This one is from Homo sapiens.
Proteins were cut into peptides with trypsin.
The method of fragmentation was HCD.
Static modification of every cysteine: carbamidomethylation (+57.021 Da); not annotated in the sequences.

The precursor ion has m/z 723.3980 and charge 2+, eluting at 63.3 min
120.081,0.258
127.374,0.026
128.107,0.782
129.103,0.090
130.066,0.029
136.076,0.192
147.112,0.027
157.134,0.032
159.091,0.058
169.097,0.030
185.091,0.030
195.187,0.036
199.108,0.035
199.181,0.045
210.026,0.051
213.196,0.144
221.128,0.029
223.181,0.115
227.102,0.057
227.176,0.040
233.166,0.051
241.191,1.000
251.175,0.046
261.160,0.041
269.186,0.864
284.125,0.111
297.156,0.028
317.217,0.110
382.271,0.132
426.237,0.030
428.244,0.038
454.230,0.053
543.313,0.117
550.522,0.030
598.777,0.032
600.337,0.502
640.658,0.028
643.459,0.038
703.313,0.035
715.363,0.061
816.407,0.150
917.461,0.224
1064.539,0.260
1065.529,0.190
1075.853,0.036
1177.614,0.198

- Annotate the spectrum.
  147.112 -> y1+ +K, 317.217 -> y3+ +GL, 543.313 -> y5+ +PE, 600.337 -> y6+ +G, 715.363 -> y7+ +D, 816.407 -> y8+ +T, 917.461 -> y9+ +T, 1064.539 -> y10+ +F, 1177.614 -> y11+ +L, 269.186 -> b2+ +[+42.0106]-IL, 382.271 -> b3+ +L, 129.103 -> y1-H2O+, 251.175 -> b2-H2O+, 128.107 -> a1+, 241.191 -> a2+, 199.108 -> int(PE-CO), 199.181 -> int(LL-CO), 227.102 -> int(PE), 227.176 -> int(LL), 233.166 -> int(LF-CO), 261.160 -> int(LF), 284.125 -> int(GPE), 120.081 -> immonium F

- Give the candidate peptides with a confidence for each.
  [+42.0106]-ILLFTTDGPEGLK, 0.99